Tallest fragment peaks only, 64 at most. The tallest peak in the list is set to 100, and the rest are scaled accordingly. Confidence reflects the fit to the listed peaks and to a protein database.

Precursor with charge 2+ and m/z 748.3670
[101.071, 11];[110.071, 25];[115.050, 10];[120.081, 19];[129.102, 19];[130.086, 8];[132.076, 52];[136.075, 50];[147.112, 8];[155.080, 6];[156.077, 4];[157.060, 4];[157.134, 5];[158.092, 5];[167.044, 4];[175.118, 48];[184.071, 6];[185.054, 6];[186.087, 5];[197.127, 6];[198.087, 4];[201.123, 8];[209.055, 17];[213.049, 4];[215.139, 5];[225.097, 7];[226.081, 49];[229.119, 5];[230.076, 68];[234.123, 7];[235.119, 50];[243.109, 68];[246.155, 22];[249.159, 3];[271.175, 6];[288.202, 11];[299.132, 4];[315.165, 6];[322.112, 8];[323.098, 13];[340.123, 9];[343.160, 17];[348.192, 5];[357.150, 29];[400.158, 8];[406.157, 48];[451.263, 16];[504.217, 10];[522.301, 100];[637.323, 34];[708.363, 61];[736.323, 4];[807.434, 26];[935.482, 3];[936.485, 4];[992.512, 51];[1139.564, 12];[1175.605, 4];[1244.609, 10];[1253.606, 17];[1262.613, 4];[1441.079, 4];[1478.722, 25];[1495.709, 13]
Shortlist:
#1 NQNFGQVAN(deam)AYIR (confidence 99%)
PTMs: deamidation on N9
Matched intensity: 54%
Bond coverage: 11 of 12
Fragment annotation:
Q immonium 101.071
F immonium 120.081
Y immonium 136.075
y1-NH3+ 158.092
y1+ 175.118
int. GQ 186.087
b2-H2O+ 225.097
b2-NH3+ 226.081
b2+ 243.109
y2-NH3+ 271.175
y2+ 288.202
b3-NH3+ 340.123
int. AYI 348.192
b3+ 357.150
y3+ 451.263
b4+ 504.217
y4+ 522.301
y5+ 637.323
y6+ 708.363
y7+ 807.434
y8+ 935.482
y9+ 992.512
y11+ 1253.606

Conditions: Protease: trypsin. Instrument of acquisition: Q Exactive. Multiply charged fragments may be listed at their singly charged m/z, since the data were charge-deconvoluted.